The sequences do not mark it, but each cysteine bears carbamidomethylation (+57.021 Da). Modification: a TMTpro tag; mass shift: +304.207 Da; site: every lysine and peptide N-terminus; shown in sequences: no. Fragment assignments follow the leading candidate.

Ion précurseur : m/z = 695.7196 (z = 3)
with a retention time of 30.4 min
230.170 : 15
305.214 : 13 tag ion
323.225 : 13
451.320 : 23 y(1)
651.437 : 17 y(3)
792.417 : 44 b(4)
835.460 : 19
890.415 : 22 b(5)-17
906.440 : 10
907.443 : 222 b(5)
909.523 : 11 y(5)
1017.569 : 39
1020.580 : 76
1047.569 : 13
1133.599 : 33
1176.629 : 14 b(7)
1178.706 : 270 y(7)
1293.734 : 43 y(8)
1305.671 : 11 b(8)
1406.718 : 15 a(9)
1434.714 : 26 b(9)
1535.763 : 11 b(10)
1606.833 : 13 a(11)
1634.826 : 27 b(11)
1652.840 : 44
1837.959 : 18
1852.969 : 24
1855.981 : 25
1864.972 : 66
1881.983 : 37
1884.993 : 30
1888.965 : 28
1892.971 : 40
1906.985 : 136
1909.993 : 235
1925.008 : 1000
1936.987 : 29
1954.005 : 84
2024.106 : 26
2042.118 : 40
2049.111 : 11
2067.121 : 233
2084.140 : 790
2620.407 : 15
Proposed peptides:
* SERDDLREETVK (99%)
Calculated monoisotopic mass: 2084.1359 Da | Bond coverage: 7 of 11 | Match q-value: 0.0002 | Protein's organism: Rattus norvegicus

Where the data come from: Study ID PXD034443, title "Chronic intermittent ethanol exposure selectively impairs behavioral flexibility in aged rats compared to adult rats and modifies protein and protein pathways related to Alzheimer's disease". Species of origin: Rattus norvegicus. Conditions of this sample: material: hippocampus; time: aged (70 weeks old at start); tmt mix: ethanol gavage and water gavage rats; fraction: 12. Digestion enzyme: trypsin. Analysis was carried out on Q Exactive HF.